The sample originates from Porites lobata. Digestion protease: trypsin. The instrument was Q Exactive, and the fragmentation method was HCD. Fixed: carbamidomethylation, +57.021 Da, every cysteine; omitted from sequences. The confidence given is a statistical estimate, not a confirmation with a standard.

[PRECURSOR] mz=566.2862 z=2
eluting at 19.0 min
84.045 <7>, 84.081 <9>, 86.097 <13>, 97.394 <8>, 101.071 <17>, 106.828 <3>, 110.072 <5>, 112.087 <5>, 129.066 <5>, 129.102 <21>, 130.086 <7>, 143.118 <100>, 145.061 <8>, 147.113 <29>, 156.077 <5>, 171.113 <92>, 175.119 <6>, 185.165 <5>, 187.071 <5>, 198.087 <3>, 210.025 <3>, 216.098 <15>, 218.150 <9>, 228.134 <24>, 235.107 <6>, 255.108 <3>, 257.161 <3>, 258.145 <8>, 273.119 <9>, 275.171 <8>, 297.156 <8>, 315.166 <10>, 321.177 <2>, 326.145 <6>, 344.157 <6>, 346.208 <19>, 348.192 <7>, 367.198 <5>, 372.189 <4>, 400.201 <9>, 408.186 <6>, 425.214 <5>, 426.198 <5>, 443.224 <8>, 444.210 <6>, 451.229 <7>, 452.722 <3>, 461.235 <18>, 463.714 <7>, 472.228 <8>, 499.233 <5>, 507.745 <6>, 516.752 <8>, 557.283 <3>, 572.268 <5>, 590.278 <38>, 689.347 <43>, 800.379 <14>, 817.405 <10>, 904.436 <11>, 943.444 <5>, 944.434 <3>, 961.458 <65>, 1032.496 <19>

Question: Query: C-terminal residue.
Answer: The residue is lysine (K).

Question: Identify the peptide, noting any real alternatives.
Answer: VAGSQVEDAQK (99%)

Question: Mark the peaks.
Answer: a2 at 143.118, b2 at 171.113, y9 at 961.458, y6 at 689.347, y5 at 590.278, y1 at 147.113, b3 at 228.134, y1-H2O at 129.102, y3 at 346.208, y10 at 1032.496, y4 at 461.235, Imm-Q at 101.071, internal SQ at 216.098, y7-NH3 at 800.379, y8 at 904.436, b4 at 315.166, y7 at 817.405, internal GSQ at 273.119, y7-H2O^2 at 400.201, Imm-K-NH3 at 84.081, y10^2 at 516.752, b4-H2O at 297.156, y2-NH3 at 258.145, y2 at 275.171, b5 at 443.224, y9-H2O^2 at 472.228, internal GS at 145.061, Imm-E-H2O at 84.045, y1-NH3 at 130.086, y4-NH3 at 444.210, internal AGSQ at 344.157, y10-H2O^2 at 507.745, internal AG at 129.066, b5-H2O at 425.214, y9-H2O at 943.444, b5-NH3 at 426.198, y5-H2O at 572.268, internal DA at 187.071, internal GSQV at 372.189, internal GSQ-H2O at 255.108, internal SQ-H2O at 198.087, y8^2 at 452.722, y9-NH3 at 944.434, y2-H2O at 257.161, precursor-H2O^2 at 557.283

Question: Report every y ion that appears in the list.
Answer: y1, y2, y3, y4, y5, y6, y7, y8, y9 and y10.